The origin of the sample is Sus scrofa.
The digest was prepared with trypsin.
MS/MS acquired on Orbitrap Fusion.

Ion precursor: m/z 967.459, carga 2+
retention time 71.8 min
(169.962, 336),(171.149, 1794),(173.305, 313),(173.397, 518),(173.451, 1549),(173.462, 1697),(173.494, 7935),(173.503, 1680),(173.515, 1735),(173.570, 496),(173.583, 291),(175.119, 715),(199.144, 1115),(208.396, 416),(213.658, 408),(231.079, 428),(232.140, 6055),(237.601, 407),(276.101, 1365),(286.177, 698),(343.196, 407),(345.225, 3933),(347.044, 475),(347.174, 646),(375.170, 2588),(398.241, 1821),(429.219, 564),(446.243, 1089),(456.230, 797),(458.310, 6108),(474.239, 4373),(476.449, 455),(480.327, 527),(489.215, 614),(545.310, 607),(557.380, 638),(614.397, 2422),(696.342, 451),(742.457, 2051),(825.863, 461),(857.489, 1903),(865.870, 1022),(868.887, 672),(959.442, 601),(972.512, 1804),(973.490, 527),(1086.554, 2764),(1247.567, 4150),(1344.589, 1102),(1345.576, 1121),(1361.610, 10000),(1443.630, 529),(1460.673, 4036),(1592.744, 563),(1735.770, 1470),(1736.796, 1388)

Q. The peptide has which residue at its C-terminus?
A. Arginine [R].

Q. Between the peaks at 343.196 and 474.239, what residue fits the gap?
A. Gap 131.043: methionine (M), residue mass 131.040.

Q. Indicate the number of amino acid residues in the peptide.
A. The peptide is 18 residues long.

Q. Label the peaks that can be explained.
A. 175.119 is y1+ | 232.140 is y2+ | 345.225 is y3+ | 458.310 is y4+ | 557.380 is y5+ | 614.397 is y6+ | 742.457 is y7+ | 857.489 is y8+ | 972.512 is y9+ | 1086.554 is y10+ | 1247.567 is y11+ | 1361.610 is y12+ | 1460.673 is y13+ | 1735.770 is y16+ | 199.144 is b2+ | 286.177 is b3+ | 343.196 is b4+ | 474.239 is b5+ | 1344.589 is y12-NH3+ | 456.230 is b5-H2O+ | 171.149 is a2+ | 446.243 is a5+ | 276.101 is int(SGM) | 375.170 is int(VSGM) | 398.241 is int(QGVL)

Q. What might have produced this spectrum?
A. VVSGMVNC[Carboxymethyl]NDDQGVLLGR (confidence 0.99)